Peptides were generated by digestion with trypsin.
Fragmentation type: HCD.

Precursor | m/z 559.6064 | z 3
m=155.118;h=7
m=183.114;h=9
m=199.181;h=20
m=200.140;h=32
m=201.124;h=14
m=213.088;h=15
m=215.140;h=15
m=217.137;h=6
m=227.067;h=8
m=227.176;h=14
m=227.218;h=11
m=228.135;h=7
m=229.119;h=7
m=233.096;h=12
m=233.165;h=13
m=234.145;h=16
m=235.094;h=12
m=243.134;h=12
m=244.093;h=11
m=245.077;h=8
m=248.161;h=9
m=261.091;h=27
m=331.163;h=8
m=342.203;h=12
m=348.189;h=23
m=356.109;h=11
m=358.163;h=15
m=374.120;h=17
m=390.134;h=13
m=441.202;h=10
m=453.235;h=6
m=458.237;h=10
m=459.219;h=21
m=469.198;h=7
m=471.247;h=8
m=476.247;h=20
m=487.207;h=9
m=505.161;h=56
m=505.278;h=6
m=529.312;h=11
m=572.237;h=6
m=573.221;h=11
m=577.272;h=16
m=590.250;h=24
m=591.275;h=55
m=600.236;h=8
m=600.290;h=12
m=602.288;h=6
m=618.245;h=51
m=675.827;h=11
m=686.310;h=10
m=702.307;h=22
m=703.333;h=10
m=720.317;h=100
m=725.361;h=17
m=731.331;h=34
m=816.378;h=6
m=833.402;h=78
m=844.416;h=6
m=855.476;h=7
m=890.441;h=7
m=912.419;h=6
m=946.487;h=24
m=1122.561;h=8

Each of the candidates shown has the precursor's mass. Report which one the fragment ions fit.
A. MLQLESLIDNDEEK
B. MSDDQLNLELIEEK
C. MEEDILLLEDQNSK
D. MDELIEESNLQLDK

C - MEEDILLLEDQNSK.

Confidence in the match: 0.99
Interpreted peaks:
m/z 720.317: y6
m/z 833.402: y7
m/z 505.161: b4
m/z 591.275: y5
m/z 618.245: b5
m/z 731.331: b6
m/z 261.091: b2
m/z 590.250: a5
m/z 946.487: y8
m/z 348.189: y3
m/z 702.307: y6-H2O
m/z 459.219: y4-NH3
m/z 476.247: y4
m/z 199.181: internal IL-CO
m/z 374.120: internal EED
m/z 234.145: y2
m/z 358.163: internal EDI
m/z 215.140: internal LE-CO
m/z 227.176: internal IL
m/z 201.124: internal DI-CO
m/z 390.134: b3
m/z 342.203: internal DIL
m/z 243.134: internal LE
m/z 233.096: a2
m/z 356.109: internal EED-H2O
m/z 244.093: internal DQ
m/z 703.333: a6
m/z 458.237: y4-H2O
m/z 487.207: internal EEDI
m/z 471.247: internal EDIL
m/z 331.163: y3-NH3
m/z 600.236: b5-H2O
m/z 227.067: internal ED-H2O
m/z 245.077: internal ED
m/z 229.119: internal DI
m/z 816.378: y7-NH3
m/z 844.416: b7